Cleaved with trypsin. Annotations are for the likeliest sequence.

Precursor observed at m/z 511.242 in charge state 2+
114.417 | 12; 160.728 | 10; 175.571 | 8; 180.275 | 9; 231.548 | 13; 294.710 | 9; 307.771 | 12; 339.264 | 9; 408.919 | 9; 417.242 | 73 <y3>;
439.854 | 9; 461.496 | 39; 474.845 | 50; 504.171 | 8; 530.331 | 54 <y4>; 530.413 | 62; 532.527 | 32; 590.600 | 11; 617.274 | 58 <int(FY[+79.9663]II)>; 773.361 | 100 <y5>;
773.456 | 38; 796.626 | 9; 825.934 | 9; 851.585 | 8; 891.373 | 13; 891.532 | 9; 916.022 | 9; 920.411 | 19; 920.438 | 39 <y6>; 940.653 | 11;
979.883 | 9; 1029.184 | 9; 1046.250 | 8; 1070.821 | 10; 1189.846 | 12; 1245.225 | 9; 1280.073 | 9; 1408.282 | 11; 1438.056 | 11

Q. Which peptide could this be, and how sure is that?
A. TFY[+79.9663]IIER
Estimated probability: 99%